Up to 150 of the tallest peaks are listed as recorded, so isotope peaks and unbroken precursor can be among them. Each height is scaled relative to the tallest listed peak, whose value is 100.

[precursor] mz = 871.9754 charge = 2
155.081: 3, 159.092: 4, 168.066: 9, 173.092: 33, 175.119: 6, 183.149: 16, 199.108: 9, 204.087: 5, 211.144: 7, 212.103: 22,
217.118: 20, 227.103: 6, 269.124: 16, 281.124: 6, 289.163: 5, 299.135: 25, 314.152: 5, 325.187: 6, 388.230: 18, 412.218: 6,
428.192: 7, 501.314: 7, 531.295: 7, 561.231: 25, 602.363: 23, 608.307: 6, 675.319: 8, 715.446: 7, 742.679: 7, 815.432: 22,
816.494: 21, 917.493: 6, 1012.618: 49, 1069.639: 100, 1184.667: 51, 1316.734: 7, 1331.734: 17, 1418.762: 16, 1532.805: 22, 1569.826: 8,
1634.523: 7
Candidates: {"LPNSFDGPVTITIVNR": 0.99}
Mods: none; Chemical formula: C78H127N21O24; Error: -0.0 ppm; Intensity explained: 74%; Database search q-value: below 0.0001; From protein: CD44 antigen (Cd44, P15379); Neutral mass: 1741.936 Da
Peak assignments: 1069.639 y10 | 1184.667 y11 | 1012.618 y9 | 561.231 int PNSFD | 299.135 int PNS | 602.363 y5 | 1532.805 y14 | 212.103 int PN | 815.432 y15 2+ | 816.494 y7 | 388.230 y3 | 1331.734 y12 | 183.149 a2 | 1418.762 y13 | 715.446 y6 | 211.144 b2 | 501.314 y4 | 175.119 y1 | 325.187 b3 | 281.124 int PNS-H2O | 412.218 b4 | 289.163 y2 | 155.081 int GP

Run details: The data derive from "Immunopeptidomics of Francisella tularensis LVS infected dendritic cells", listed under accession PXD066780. No protease was used to prepare these peptides. Run on Q Exactive.